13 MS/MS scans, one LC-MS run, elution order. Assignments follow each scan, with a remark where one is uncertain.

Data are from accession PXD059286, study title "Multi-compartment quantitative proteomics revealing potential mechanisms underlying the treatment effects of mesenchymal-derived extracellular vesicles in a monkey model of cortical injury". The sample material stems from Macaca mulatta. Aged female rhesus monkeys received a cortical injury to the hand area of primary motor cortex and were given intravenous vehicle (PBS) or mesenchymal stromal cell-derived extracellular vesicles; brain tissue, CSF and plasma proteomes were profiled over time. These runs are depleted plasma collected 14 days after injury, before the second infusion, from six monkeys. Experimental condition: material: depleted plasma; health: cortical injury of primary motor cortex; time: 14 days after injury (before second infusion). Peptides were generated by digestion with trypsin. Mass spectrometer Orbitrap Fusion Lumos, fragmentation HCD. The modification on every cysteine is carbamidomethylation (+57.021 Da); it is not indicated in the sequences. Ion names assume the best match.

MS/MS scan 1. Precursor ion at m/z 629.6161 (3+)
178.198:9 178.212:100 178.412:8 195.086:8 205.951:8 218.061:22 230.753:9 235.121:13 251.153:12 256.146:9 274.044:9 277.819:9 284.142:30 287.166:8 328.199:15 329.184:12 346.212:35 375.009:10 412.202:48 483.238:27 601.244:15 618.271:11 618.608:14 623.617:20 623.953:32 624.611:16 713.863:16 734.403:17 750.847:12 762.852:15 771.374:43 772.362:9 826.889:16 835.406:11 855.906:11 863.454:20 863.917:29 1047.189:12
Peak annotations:
ion	m/z
y6	734.403
y7 +E	863.454
y11 2+	713.863
y12 2+ +D	771.374
y13 2+ +Q	835.406
y14 2+ +G	863.917
b2 +CG	218.061
y12-NH3 2+	762.852
y13-NH3 2+	826.889
precursor-H2O 3+	623.617
precursor-NH3 3+	623.953
First choice: CGQDFQCKETGRCLK - very likely

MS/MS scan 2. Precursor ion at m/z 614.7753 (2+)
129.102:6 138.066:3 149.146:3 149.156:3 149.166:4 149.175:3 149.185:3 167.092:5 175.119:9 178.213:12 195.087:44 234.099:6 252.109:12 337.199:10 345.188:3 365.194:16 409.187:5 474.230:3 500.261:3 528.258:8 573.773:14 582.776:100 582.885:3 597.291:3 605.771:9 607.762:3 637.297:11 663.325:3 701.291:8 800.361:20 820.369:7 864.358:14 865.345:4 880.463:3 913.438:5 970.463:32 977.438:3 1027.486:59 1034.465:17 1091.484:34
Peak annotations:
ion	m/z
y1 +R	175.119
y3 +SM(ox)	409.187
y5 +YE	701.291
y6 +Y	864.358
y7 +L	977.438
y8 +G	1034.465
y9 +G	1091.484
b2 +HG	195.087
b3 +G	252.109
b4 +L	365.194
b5 +Y	528.258
b7 +YE	820.369
y3-CH4SO	345.188
y4-CH4SO	474.230
y5-CH4SO	637.297
y6-CH4SO	800.361
y7-CH4SO	913.438
y8-CH4SO	970.463
y9-CH4SO	1027.486
b3-H2O	234.099
a2	167.092
a4	337.199
a5	500.261
precursor-CH4SO 2+	582.776
precursor-H2O 2+	605.771
First choice: HGGLYYESM(ox)R - near certain

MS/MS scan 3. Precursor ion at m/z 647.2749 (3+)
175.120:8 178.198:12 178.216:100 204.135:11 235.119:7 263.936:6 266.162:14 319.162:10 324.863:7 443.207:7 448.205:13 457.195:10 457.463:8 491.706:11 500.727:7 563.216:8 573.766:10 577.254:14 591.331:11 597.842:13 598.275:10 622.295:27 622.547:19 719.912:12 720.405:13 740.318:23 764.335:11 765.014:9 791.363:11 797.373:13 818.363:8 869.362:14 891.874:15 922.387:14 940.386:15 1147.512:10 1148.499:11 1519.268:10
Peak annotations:
ion	m/z
y2 +GK	204.135
y3 +D	319.162
y4 +E	448.205
y5 +E	577.254
y6 +Y	740.318
y7 +E	869.362
y8 +A	940.386
b8 2+	457.195
b9 2+ +S	500.727
y8-H2O	922.387
b9-H2O 2+	491.706
First choice: GTFAHHDFSAEYEEDGK - near certain

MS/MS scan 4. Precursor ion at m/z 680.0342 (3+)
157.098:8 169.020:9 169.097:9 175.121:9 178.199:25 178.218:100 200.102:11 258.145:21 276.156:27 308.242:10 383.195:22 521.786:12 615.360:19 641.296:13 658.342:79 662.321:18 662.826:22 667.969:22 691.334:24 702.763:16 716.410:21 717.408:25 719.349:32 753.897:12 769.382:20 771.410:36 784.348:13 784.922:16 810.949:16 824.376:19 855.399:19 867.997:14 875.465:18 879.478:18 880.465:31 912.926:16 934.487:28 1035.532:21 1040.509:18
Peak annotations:
ion	m/z
y2 +EK	276.156
y6	658.342
y8 +YL	934.487
y9 +T	1035.532
y13 2+	784.922
b8	875.465
y2-H2O	258.145
internal PAVD	383.195
First choice: AAAQKLYEKTYLPAVDEK - very likely

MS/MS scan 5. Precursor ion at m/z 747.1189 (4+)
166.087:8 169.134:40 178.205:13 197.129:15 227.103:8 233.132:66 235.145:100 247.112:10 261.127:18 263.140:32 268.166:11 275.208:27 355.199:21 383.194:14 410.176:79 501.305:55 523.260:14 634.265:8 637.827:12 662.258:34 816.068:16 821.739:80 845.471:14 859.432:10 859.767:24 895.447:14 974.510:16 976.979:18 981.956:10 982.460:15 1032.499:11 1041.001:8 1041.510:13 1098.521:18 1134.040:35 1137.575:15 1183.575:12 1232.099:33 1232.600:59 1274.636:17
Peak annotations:
ion	m/z
y2 +KK	275.208
y4 +PE	501.305
y8	845.471
y9 +E	974.510
y10 +Y	1137.575
y11 +H	1274.636
y11 2+	637.827
y15 2+	895.447
y16 2+ +Y	976.979
y17 2+ +Q	1041.001
y18 2+ +D	1098.521
y19 2+ +A	1134.040
y20 2+ +V	1183.575
y21 2+ +P	1232.099
y21 3+	821.739
y22 3+ +L	859.432
b2 +YV	263.140
b3 +M(ox)	410.176
b4 +L	523.260
y17-NH3 2+	1032.499
a2	235.145
internal PV-CO	169.134
internal PV	197.129
internal PE	227.103
internal M(ox)L-CO	233.132
internal VM(ox)	247.112
internal M(ox)L	261.127
internal PVA	268.166
internal PEK	355.199
internal PVAD	383.194
y22 3+ isotope	859.767
y17 2+ isotope	1041.510
y21 2+ isotope	1232.600
First choice: YVM(ox)LPVADQYNCIKHYEGSTVPEKK - near certain

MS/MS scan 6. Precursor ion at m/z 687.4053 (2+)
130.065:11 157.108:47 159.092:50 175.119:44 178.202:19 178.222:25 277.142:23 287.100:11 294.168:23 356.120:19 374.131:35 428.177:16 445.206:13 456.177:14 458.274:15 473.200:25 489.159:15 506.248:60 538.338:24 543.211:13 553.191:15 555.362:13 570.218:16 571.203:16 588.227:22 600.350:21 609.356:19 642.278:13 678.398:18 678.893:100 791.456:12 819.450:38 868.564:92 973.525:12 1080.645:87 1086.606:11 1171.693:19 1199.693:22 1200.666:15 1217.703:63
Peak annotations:
ion	m/z
y1 +R	175.119
y5	555.362
y8 +LSI	868.564
y10 +PD	1080.645
y11 +H	1217.703
y11 2+	609.356
b2 +RH	294.168
b4 +PD	506.248
b7 +LSI	819.450
b9 +PG	973.525
b10 +L	1086.606
b11 +L	1199.693
b11 2+	600.350
y1-H2O	157.108
y5-NH3	538.338
y11-NH3	1200.666
b2-NH3	277.142
a7	791.456
a11	1171.693
precursor-H2O 2+	678.398
precursor-NH3 2+	678.893
First choice: RHPDLSIPGLLR - near certain

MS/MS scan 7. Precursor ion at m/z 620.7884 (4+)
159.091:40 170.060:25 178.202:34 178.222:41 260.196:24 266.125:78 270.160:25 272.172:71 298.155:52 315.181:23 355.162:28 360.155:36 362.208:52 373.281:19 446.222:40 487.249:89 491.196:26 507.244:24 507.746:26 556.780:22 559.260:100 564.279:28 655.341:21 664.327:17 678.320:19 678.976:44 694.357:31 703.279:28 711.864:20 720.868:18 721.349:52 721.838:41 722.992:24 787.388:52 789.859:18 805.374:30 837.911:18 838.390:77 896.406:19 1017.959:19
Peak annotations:
ion	m/z
y7 2+	487.249
y12 2+	789.859
y13 2+ +P	838.390
y13 3+	559.260
y16 2+ +PFD	1017.959
y16 3+	678.976
b2 +WK	315.181
b3 +M	446.222
b6 +PFD	805.374
b2-NH3	298.155
internal PFD	360.155
internal MPFD	491.196
internal PHDTHD	703.279
imm(W)	159.091
First choice: WKMPFDPHDTHDSRFYWSK - very likely

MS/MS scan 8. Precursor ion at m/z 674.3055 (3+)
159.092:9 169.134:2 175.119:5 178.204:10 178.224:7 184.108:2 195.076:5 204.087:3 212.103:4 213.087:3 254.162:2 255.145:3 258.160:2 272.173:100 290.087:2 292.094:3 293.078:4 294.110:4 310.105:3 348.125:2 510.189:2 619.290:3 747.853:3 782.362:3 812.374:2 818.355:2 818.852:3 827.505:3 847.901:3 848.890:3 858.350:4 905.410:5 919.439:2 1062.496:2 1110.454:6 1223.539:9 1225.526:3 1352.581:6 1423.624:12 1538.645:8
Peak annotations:
ion	m/z
y1 +R	175.119
y2 +P	272.173
y5 +TMD	619.290
y6 +Y	782.362
y9 +PWC	1225.526
y11 2+ +IR	747.853
y12 2+ +E	812.374
y13 2+ +A	847.901
y14 2+ +D	905.410
b2 +NP	212.103
y2-H2O	254.162
y2-NH3	255.145
y8-H2O	1110.454
b2-NH3	195.076
b3-NH3	310.105
b5-NH3	510.189
b9-NH3	1062.496
a2	184.108
internal PD	213.087
internal TMD	348.125
imm(W)	159.092
First choice: NPDAEIRPWCYTMDPR - near certain

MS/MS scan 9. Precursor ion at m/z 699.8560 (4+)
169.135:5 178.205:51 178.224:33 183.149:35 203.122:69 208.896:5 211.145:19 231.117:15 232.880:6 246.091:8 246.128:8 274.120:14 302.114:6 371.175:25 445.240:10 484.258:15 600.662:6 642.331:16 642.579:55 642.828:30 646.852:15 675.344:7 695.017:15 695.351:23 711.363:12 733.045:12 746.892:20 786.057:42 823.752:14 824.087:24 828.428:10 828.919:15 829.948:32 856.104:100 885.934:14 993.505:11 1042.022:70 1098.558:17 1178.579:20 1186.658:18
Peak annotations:
ion	m/z
y12 2+	646.852
y13 2+ +E	711.363
y14 2+ +A	746.892
y15 2+ +Y	828.428
y16 2+ +D	885.934
y18 2+ +SK	993.505
y19 2+ +P	1042.022
y19 3+	695.017
y20 2+ +L	1098.558
y21 2+ +C	1178.579
y21 3+	786.057
y22 3+ +I	823.752
y23 3+ +P	856.104
y23 4+	642.331
b2 +VM	231.117
a2	203.122
precursor-H2O 4+	695.351
internal PI-CO	183.149
internal PI	211.145
internal PIC	371.175
internal PICL	484.258
y22 3+ isotope	824.087
First choice: VMPICLPSKDYAEVGRVGYVSGWGR - very likely

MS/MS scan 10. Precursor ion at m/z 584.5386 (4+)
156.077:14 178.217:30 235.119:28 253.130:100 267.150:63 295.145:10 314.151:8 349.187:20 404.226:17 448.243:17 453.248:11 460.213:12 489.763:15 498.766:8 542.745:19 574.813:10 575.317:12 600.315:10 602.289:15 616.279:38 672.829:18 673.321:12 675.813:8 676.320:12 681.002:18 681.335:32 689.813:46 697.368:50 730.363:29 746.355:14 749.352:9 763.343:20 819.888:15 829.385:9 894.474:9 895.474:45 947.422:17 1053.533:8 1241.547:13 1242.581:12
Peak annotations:
ion	m/z
y5	600.315
y6 +P	697.368
y6 2+	349.187
b11	1241.547
y9-NH3 2+	489.763
First choice: LGSQQDQEEPEVQGLPDPGRR - toss-up

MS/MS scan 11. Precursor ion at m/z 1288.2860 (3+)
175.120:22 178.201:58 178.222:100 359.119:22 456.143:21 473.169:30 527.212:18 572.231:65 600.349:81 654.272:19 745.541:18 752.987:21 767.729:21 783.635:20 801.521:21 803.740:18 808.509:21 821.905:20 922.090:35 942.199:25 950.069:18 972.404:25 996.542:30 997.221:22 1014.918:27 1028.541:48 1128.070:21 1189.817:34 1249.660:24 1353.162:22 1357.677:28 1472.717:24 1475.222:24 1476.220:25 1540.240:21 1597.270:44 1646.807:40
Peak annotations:
ion	m/z
y1 +R	175.120
y5	600.349
y9	1028.541
y13	1472.717
y19 2+	1128.070
y25 2+	1475.222
b3 +DNE	359.119
b4 +N	473.169
b5 +V	572.231
b4-NH3	456.143
b6-NH3	654.272
First choice: DNENVVNEYSSDLEKHQLYIDETVNSNIPTNLR - very likely

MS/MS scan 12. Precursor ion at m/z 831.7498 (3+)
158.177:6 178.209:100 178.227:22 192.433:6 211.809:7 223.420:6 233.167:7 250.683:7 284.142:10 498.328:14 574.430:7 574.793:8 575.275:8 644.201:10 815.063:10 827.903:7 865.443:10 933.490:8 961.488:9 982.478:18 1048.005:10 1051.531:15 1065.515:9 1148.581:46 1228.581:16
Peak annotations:
ion	m/z
y8	865.443
y9 +W	1051.531
y10 +P	1148.581
y10 2+	574.793
b8	982.478
b10-H2O	1228.581
b18-NH3 2+	1065.515
First choice: KAFCSFQIYTVPWQGTMTLSK - toss-up

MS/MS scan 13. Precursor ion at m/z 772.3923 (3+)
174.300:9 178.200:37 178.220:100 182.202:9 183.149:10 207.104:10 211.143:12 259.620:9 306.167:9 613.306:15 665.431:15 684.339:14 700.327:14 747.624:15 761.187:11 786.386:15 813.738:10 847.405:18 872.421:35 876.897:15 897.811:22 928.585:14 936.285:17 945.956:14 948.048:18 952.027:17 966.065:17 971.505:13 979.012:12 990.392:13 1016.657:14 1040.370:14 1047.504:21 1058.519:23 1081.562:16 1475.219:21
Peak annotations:
ion	m/z
y5	613.306
y6 +A	684.339
y8 +ST	872.421
y9 +V	971.505
y10 +S	1058.519
b6	700.327
b7 +F	847.405
b9 +LS	1047.504
First choice: NDKDNIFLSPLSVSTAFAM(ox)TK - very likely